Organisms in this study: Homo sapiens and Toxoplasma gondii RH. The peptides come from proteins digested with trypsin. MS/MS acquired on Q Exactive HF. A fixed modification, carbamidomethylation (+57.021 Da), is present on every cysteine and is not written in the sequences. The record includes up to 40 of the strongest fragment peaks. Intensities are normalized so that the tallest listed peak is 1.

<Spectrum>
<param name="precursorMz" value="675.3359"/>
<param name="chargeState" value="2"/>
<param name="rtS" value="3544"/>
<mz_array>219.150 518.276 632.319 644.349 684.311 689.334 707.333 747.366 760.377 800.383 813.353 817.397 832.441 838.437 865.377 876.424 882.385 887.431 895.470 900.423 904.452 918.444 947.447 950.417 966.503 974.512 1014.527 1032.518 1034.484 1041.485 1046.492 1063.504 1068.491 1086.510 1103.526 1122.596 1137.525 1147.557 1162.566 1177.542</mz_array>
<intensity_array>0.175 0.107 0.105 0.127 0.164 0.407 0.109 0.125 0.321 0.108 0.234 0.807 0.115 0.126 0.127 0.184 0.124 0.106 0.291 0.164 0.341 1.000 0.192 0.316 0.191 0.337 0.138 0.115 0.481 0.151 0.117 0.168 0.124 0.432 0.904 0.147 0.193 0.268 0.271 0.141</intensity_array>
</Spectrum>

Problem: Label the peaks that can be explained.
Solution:
518.276 y4
632.319 y5 +N
689.334 y6 +G
760.377 y7 +A
817.397 y8 +G
918.444 y9 +T
1046.492 y10 +Q
1103.526 y11 +G
800.383 y8-17
900.423 y9-18
1086.510 y11-17
219.150 a2

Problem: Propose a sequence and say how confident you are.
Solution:
1. VFGQTGAGNNWAK, 0.99

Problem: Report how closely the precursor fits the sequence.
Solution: Since the calculated m/z is 675.3335, the error works out to +3.6 ppm.

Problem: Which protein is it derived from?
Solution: Tubulin beta chain (P10878, Toxoplasma gondii), residues 91 to 103.

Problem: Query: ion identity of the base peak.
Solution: The signal at m/z 918.444 corresponds to y9, namely the last 9 residues (TGAGNNWAK), charge 1+.